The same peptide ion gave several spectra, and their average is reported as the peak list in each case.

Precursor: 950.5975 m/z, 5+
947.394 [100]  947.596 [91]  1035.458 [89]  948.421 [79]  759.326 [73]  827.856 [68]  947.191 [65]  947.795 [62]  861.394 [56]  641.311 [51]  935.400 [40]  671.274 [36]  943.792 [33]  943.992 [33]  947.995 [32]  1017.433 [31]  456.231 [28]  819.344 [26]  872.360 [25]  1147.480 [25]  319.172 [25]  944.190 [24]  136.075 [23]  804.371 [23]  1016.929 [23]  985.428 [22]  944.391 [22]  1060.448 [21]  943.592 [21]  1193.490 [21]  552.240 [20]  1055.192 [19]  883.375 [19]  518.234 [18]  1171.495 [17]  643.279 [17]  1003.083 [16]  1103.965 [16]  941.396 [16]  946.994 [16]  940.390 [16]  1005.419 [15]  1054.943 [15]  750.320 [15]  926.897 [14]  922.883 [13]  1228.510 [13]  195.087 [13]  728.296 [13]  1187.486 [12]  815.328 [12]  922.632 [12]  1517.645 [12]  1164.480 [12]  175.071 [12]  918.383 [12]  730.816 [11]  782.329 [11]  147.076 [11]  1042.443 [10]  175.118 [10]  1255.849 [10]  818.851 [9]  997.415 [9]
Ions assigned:
175.118,y1 +R
319.172,y3 +GS
456.231,y4 +H
641.311,y6 +GQ
804.371,y7 +Y
861.394,y8 +G
948.421,y9 +S
1035.458,y10 +S
518.234,y10++
730.816,y15++
1517.645,y16 +G
759.326,y16++
827.856,y17++ +H
552.240,y17+++
935.400,y19++ +SQ
1016.929,y20++ +Y
1060.448,y21++ +S
1103.965,y22++ +S
1147.480,y23++ +S
1193.490,y36+++
175.071,b2 +SS
671.274,b7
728.296,b8 +G
815.328,b9 +S
985.428,b11 +GL
1171.495,b13 +GE
1005.419,b21++
1164.480,b25++
1228.510,b26++ +Q
819.344,b26+++
750.320,y16-H2O++
818.851,y17-H2O++
883.375,y18-NH3++
147.076,a2
643.279,a7
946.994,parent-H2O^5
947.191,parent-NH3^5
195.087,int(HG)
136.075,immonium Y
947.394,parent-NH3^5 isotope
947.596,parent-NH3^5 2nd isotope
947.795,parent-NH3^5 3rd isotope
1017.433,y20++ isotope
Call: SSSSGQHGSGLGESSGFGHHESSSGQSSSYSQHGSGSGHSSGYGQHGSR (confident, 99%)
Elemental formula: C188H274N68O79
Calculated monoisotopic mass: 4747.9513 Da
Explained intensity: 78%
Bond coverage: 24 of 48
Protein: Hornerin (HRNR, Q86YZ3)
Protein's organism: Homo sapiens
Order not shown by the fragments: S3-H7, G10-L11, G12-E13, S14-E21, S22-G25, S31-Q32, S35-H39, G44-Q45, G47-S48

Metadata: The specimen is from Homo sapiens. The fragments were produced by HCD.